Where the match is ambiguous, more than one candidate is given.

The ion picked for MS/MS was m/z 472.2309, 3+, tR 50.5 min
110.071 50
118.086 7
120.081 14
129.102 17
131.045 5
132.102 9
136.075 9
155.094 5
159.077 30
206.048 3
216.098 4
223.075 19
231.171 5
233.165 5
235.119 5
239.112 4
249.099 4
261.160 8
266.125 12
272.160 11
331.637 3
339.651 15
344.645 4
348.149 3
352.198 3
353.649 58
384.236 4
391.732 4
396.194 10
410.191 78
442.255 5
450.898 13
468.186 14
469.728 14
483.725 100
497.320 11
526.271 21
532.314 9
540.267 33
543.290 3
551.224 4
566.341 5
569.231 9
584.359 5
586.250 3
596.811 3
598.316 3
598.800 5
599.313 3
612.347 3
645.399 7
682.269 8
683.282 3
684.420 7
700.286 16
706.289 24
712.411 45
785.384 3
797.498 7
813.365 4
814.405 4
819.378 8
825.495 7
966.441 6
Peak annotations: 483.725 b8^2, 410.191 b7^2, 353.649 b6^2, 110.071 imm. H, 540.267 b9^2, 159.077 y2-CH4SO, 706.289 b6, 223.075 y2, 120.081 imm. F, 468.186 b4, 450.898 precursor-CH4SO^3, 266.125 b2, 272.160 y3-CH4SO, 569.231 b5, 532.314 y5-CH4SO, 819.378 b7, 261.160 internal IF, 645.399 y6-CH4SO, 966.441 b8, 233.165 internal IF-CO, 239.112 internal TH, 551.224 b5-H2O, 249.099 b2-NH3, 344.645 b6-H2O^2, 216.098 internal QS, 596.811 b10^2, 352.198 internal THI
Top hit: HQSDTHIFIIM[+15.9949]G
Probability correct: 99%
Could also be: -
Mods: oxidation on M11
Calculated mass: 1413.6711 Da
Matched intensity: 65%
Backbone bonds with an ion: 8 of 11
Taxon: Homo sapiens

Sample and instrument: Species listed for the study: Escherichia coli and Homo sapiens. The sample: strain: A549; material: cells. The peptides under study were measured in the absence of a protease digestion step. Instrument = Orbitrap Exploris 480; fragmentation = HCD.